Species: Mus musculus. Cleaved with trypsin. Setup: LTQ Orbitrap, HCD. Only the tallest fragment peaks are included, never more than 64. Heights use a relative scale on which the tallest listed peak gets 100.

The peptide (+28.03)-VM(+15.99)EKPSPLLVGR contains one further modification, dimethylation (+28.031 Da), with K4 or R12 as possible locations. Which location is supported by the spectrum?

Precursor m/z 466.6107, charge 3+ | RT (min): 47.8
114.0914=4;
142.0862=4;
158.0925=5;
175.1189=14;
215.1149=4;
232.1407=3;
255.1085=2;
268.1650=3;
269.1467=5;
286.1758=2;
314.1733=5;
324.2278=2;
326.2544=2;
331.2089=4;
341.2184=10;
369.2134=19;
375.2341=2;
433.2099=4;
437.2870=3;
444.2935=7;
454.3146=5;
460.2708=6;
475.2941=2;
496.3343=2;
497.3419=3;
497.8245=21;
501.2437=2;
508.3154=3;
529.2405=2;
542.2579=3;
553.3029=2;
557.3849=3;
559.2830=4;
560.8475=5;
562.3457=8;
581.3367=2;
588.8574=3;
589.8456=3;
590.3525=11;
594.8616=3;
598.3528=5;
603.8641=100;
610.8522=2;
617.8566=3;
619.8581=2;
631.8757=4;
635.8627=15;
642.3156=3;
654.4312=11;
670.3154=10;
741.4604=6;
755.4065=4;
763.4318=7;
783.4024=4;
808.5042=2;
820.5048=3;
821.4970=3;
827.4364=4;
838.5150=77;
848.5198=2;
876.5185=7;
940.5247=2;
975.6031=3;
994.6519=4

It sits on K4: (+28.03)-VM(+15.99)EK(+28.03)PSPLLVGR. y1 at 175.1189, y6 at 654.4312 and y8 at 838.5150 can be matched with the modification on K4, but not with it on R12.

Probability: 90%
Assignments: 158.0925 y1-NH3; 175.1189 y1; 215.1149 y2-NH3; 232.1407 y2; 324.2278 internal-PLL; 331.2089 y3; 341.2184 internal-K(+28.03)PS; 375.2341 y10+++; 433.2099 internal-M(+15.99)EK(+28.03); 444.2935 y4; 497.8245 y9++; 508.3154 internal-PSPLL; 562.3457 y10++; 603.8641 y11-CH4SO++; 635.8627 y11++; 654.4312 y6; 741.4604 y7; 820.5048 y8-H2O; 838.5150 y8